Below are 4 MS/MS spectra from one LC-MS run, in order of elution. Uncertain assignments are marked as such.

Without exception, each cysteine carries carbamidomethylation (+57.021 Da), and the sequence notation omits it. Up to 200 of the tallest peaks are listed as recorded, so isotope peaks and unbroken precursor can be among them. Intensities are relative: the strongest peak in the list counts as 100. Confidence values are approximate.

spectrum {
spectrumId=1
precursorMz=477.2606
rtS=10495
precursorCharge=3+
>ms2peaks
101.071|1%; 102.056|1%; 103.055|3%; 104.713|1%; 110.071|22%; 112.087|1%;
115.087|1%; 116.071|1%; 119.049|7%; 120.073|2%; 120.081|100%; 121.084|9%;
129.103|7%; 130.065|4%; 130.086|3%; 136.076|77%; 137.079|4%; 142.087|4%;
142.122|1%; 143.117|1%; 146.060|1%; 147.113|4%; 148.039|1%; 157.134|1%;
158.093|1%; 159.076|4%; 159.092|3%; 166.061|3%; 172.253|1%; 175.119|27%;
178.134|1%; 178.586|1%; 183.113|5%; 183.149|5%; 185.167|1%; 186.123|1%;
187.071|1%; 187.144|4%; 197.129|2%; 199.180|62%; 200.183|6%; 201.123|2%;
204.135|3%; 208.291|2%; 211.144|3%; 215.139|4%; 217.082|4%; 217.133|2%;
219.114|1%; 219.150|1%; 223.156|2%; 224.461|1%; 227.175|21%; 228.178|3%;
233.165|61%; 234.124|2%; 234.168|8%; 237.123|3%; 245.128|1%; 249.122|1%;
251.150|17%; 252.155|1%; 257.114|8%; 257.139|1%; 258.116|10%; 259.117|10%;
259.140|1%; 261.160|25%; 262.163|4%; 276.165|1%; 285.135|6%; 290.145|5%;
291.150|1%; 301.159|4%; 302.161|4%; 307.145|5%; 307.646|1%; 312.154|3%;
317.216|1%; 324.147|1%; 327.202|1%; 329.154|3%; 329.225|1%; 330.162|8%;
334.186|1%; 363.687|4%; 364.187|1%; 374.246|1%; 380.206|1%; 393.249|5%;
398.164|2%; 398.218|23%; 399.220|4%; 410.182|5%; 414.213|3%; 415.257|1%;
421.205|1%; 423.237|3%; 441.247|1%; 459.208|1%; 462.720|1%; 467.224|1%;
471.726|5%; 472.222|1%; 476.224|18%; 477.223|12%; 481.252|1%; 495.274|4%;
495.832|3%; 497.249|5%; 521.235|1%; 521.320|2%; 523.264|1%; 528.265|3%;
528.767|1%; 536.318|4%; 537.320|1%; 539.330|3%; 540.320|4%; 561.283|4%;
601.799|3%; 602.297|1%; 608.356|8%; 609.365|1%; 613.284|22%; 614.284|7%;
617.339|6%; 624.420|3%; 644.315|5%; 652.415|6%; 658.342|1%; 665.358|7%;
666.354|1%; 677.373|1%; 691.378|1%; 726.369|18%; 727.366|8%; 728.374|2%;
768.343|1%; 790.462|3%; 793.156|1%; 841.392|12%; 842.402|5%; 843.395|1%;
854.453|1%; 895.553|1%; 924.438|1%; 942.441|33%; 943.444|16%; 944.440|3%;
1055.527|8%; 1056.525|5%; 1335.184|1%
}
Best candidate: ILFLTDLHWDR as its M+1 isotope
P(correct): 99%
PTMs: none
Bond coverage: 9 of 10
Neutral mass: 1428.760 Da (M+1 peak)
Fragment matches: 175.119 -> y1, 290.145 -> y2, 613.284 -> y4, 307.145 -> y4++, 726.369 -> y5, 363.687 -> y5++, 841.392 -> y6, 421.205 -> y6++, 942.441 -> y7, 471.726 -> y7++, 1055.527 -> y8, 528.265 -> y8++, 601.799 -> y9++, 658.342 -> y10++, 227.175 -> b2, 374.246 -> b3, 158.093 -> y1-NH3, 924.438 -> y7-H2O, 462.720 -> y7-H2O++, 199.180 -> a2, 187.144 -> internal LT-CO, 197.129 -> internal LT-H2O, 215.139 -> internal LT, 217.082 -> internal TD, 223.156 -> internal LH-CO, 233.165 -> internal LF-CO, 251.150 -> internal LH, 261.160 -> internal LF, 324.147 -> internal HW, 467.224 -> internal TDLH, 110.071 -> imm(H), 112.087 -> imm(R-NH3), 120.081 -> imm(F), 159.092 -> imm(W), 121.084 -> imm(F) isotope, 200.183 -> a2 isotope, 228.178 -> b2 isotope, 234.168 -> internal LF-CO isotope, 252.155 -> internal LH isotope, 262.163 -> internal LF isotope, 291.150 -> y2 isotope, 307.646 -> y4++ isotope, 364.187 -> y5++ isotope, 528.767 -> y8++ isotope, 602.297 -> y9++ isotope, 614.284 -> y4 isotope, 727.366 -> y5 isotope, 728.374 -> y5 2nd isotope, 842.402 -> y6 isotope, 943.444 -> y7 isotope, 944.440 -> y7 2nd isotope, 1056.525 -> y8 isotope

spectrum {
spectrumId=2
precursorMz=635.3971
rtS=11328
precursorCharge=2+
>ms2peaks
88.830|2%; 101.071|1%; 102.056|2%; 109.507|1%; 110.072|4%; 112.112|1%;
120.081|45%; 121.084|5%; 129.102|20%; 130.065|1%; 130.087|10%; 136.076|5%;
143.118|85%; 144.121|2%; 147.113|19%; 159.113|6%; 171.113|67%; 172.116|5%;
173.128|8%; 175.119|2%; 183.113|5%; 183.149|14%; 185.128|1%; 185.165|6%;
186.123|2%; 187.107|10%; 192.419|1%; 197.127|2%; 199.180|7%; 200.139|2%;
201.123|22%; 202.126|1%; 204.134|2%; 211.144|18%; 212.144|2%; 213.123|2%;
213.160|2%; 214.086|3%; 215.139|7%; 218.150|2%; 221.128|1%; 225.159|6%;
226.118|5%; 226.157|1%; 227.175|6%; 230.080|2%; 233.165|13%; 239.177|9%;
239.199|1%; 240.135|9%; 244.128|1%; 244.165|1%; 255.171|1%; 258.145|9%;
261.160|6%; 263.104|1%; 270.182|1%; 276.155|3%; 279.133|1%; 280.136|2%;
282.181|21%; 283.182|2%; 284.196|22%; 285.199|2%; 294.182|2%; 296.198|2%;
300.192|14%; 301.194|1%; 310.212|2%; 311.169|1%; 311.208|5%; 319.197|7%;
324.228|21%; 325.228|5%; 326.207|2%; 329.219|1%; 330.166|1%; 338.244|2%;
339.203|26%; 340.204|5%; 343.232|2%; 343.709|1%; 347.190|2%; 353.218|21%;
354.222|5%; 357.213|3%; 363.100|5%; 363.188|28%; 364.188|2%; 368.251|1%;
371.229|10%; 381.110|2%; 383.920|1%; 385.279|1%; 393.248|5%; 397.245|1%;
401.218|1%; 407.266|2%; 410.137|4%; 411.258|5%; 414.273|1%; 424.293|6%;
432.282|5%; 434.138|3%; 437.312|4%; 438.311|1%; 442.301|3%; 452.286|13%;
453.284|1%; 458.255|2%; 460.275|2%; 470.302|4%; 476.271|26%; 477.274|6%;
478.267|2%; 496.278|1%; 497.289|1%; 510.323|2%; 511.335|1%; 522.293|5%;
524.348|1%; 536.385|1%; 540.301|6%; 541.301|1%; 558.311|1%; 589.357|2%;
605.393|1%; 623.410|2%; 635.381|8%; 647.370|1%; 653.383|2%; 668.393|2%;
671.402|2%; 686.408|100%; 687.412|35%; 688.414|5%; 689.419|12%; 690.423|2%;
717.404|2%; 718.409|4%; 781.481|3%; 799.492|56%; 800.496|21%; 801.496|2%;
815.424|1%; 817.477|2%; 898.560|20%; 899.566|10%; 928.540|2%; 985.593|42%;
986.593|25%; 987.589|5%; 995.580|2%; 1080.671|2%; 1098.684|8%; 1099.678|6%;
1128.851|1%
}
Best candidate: GLLSVLPILSEK as its M+1 isotope
P(correct): 99%
PTMs: none
Bond coverage: 10 of 11
Neutral mass: 1268.780 Da (M+1 peak)
Fragment matches: 147.113 -> y1, 276.155 -> y2, 363.188 -> y3, 476.271 -> y4, 589.357 -> y5, 686.408 -> y6, 343.709 -> y6++, 799.492 -> y7, 898.560 -> y8, 985.593 -> y9, 1098.684 -> y10, 171.113 -> b2, 284.196 -> b3, 371.229 -> b4, 470.302 -> b5, 129.102 -> y1-H2O, 130.087 -> y1-NH3, 258.145 -> y2-H2O, 668.393 -> y6-H2O, 781.481 -> y7-H2O, 1080.671 -> y10-H2O, 353.218 -> b4-H2O, 452.286 -> b5-H2O, 143.118 -> a2, 343.232 -> a4, 442.301 -> a5, 159.113 -> internal SV-CO, 173.128 -> internal LS-CO, 183.113 -> internal LS-H2O, 183.149 -> internal LP-CO, 185.165 -> internal VL-CO, 187.107 -> internal SV, 199.180 -> internal LL-CO, 201.123 -> internal LS, 211.144 -> internal LP, 213.160 -> internal VL, 227.175 -> internal LL, 282.181 -> internal LSV-H2O, 300.192 -> internal LSV, 310.212 -> internal VLP, 324.228 -> internal LPI, 330.166 -> internal LSE, 397.245 -> internal SVLP, 411.258 -> internal PILS, 437.312 -> internal LPIL, 540.301 -> internal PILSE, 102.056 -> imm(E), 144.121 -> a2 isotope, 172.116 -> b2 isotope, 202.126 -> internal LS isotope, 283.182 -> internal LSV-H2O isotope, 285.199 -> b3 isotope, 301.194 -> internal LSV isotope, 354.222 -> b4-H2O isotope, 364.188 -> y3 isotope, 477.274 -> y4 isotope, 541.301 -> internal PILSE isotope, 687.412 -> y6 isotope, 688.414 -> y6 2nd isotope, 800.496 -> y7 isotope, 801.496 -> y7 2nd isotope, 899.566 -> y8 isotope, 986.593 -> y9 isotope, 987.589 -> y9 2nd isotope, 1099.678 -> y10 isotope

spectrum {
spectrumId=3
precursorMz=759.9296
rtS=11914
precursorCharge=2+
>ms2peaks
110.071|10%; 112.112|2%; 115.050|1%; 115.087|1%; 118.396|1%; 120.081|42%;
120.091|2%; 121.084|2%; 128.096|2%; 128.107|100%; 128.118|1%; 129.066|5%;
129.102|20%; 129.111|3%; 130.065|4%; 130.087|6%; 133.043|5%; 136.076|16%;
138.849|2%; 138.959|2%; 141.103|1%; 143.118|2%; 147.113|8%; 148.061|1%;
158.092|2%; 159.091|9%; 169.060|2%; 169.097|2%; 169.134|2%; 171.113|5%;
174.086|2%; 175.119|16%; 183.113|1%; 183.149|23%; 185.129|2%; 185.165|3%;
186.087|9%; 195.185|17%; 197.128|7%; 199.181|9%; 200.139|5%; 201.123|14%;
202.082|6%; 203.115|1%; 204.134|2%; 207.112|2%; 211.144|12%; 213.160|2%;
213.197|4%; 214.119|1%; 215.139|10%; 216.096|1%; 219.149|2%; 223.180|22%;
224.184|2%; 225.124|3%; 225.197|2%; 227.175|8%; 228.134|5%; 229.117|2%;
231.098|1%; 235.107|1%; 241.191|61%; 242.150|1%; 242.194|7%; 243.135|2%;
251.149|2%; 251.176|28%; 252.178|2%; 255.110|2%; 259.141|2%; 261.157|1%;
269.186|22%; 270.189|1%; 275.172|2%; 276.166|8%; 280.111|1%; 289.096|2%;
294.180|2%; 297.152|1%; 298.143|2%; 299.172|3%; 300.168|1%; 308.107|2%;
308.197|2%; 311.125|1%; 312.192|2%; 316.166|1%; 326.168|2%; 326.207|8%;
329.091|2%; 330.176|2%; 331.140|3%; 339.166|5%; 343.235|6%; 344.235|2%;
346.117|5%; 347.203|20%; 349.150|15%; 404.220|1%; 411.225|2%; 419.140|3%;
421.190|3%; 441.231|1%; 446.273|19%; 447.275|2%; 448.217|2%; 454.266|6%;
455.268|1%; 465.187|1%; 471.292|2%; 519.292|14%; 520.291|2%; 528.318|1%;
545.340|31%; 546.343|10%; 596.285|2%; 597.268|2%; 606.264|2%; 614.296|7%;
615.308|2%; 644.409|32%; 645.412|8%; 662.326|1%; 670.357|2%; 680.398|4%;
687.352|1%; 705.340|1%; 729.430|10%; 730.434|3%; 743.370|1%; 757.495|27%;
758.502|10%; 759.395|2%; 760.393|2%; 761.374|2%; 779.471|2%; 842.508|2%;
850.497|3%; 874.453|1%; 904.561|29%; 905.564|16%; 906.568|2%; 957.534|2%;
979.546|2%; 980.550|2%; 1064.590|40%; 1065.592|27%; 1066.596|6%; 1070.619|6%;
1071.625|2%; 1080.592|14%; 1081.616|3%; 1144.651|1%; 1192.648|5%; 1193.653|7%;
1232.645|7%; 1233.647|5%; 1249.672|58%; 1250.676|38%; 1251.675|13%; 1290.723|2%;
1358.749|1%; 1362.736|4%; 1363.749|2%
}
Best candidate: NSFVIDIPLPFAGK as its M+1 isotope
P(correct): 80%
Competing matches: none of these (20%)
Neutral mass: 1517.845 Da (M+1 peak)
Fragment matches: 147.113 -> y1, 204.134 -> y2, 275.172 -> y3, 519.292 -> y5, 729.430 -> y7, 842.508 -> y8, 957.534 -> y9, 1070.619 -> y10, 202.082 -> b2, 349.150 -> b3, 448.217 -> b4, 129.102 -> y1-H2O, 130.087 -> y1-NH3, 331.140 -> b3-H2O, 174.086 -> a2, 120.081 -> imm(F), 121.084 -> imm(F) isotope, 520.291 -> y5 isotope, 730.434 -> y7 isotope, 1071.625 -> y10 isotope

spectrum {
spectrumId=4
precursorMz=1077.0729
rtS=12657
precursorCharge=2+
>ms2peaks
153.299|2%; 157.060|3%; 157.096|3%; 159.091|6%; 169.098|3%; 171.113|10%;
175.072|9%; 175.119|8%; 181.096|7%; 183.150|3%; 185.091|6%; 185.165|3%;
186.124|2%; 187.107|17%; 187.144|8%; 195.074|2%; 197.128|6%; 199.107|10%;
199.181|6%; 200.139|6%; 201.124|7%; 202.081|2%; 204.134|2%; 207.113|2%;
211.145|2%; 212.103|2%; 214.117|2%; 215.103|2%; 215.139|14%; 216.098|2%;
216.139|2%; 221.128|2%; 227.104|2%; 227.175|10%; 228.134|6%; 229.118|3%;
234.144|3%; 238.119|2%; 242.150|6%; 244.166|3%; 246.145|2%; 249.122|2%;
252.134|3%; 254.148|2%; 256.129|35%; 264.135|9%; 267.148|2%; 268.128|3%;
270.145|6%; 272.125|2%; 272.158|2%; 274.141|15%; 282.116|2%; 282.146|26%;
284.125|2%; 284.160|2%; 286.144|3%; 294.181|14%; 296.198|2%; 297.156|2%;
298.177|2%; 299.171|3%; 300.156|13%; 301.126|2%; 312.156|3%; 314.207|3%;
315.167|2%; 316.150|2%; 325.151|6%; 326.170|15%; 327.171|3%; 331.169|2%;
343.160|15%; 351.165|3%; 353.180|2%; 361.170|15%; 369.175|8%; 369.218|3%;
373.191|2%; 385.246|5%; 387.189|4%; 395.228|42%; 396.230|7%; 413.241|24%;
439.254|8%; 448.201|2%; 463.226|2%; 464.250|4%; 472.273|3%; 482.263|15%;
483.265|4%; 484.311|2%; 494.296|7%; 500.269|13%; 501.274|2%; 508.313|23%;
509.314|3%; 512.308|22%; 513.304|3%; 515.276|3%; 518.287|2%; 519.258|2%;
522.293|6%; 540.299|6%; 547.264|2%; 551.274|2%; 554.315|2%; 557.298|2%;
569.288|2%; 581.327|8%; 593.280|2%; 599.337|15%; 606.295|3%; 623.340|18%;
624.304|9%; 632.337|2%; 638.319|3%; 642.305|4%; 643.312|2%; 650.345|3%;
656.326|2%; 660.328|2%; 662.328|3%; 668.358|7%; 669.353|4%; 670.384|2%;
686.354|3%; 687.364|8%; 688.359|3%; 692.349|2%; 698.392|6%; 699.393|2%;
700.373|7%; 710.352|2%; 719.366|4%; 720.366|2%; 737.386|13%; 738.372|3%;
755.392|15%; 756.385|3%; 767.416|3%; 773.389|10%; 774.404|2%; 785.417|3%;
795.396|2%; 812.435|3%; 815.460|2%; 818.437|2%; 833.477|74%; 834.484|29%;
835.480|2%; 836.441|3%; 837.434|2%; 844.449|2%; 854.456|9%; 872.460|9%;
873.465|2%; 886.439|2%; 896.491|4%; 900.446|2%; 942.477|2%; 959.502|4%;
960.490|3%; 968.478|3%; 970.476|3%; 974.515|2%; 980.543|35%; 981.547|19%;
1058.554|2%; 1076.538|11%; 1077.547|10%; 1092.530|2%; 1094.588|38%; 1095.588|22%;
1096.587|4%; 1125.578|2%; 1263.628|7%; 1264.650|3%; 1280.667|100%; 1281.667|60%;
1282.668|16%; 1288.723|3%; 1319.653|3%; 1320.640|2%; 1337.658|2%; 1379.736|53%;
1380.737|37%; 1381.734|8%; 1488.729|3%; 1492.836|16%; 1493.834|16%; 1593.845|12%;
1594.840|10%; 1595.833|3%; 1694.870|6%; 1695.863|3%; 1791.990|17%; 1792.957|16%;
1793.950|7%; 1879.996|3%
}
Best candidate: SSVSPTTLVWNFPIDITFK as its M+1 isotope
P(correct): 99%
PTMs: none
Bond coverage: 14 of 18
Neutral mass: 2152.131 Da (M+1 peak)
Fragment matches: 294.181 -> y2, 395.228 -> y3, 508.313 -> y4, 623.340 -> y5, 833.477 -> y7, 980.543 -> y8, 1094.588 -> y9, 1280.667 -> y10, 1379.736 -> y11, 1492.836 -> y12, 1593.845 -> y13, 1791.990 -> y15, 896.491 -> y15++, 175.072 -> b2, 274.141 -> b3, 361.170 -> b4, 660.328 -> b7, 872.460 -> b9, 1058.554 -> b10, 1319.653 -> b12, 815.460 -> y7-H2O, 1263.628 -> y10-NH3, 157.060 -> b2-H2O, 256.129 -> b3-H2O, 343.160 -> b4-H2O, 642.305 -> b7-H2O, 755.392 -> b8-H2O, 854.456 -> b9-H2O, 246.145 -> a3, 157.096 -> internal SP-CO, 169.098 -> internal SV-H2O, 171.113 -> internal PT-CO, 181.096 -> internal PT-H2O, 183.150 -> internal PI-CO, 185.091 -> internal SP, 187.107 -> internal SV, 187.144 -> internal TL-CO, 197.128 -> internal TL-H2O, 199.107 -> internal PT, 201.124 -> internal ID-CO, 211.145 -> internal PI, 215.139 -> internal TL, 221.128 -> internal TF-CO, 229.118 -> internal ID, 249.122 -> internal TF, 282.146 -> internal PTT-H2O, 284.160 -> internal VSP, 296.198 -> internal TLV-H2O, 300.156 -> internal PTT, 314.207 -> internal TLV, 326.170 -> internal PID, 387.189 -> internal SPTT, 413.241 -> internal PTTL, 439.254 -> internal PIDI, 448.201 -> internal WNF, 512.308 -> internal PTTLV, 540.299 -> internal PIDIT, 547.264 -> internal VWNF, 698.392 -> internal PTTLVW, 159.091 -> imm(W), 327.171 -> internal PID isotope, 396.230 -> y3 isotope, 509.314 -> y4 isotope, 643.312 -> b7-H2O isotope, 699.393 -> internal PTTLVW isotope, 834.484 -> y7 isotope, 835.480 -> y7 2nd isotope, 873.465 -> b9 isotope, 981.547 -> y8 isotope, 1095.588 -> y9 isotope, 1096.587 -> y9 2nd isotope, 1281.667 -> y10 isotope, 1282.668 -> y10 2nd isotope, 1380.737 -> y11 isotope, 1381.734 -> y11 2nd isotope, 1493.834 -> y12 isotope, 1594.840 -> y13 isotope, 1595.833 -> y13 2nd isotope

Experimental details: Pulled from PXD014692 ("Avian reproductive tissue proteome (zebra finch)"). Source species: Taeniopygia guttata. Sample conditions: run type: fraction series; extract: RIPA buffer protein extract, SDS-PAGE in-gel tryptic digest. Peptides were produced with trypsin as the protease. Acquired on Q Exactive with HCD.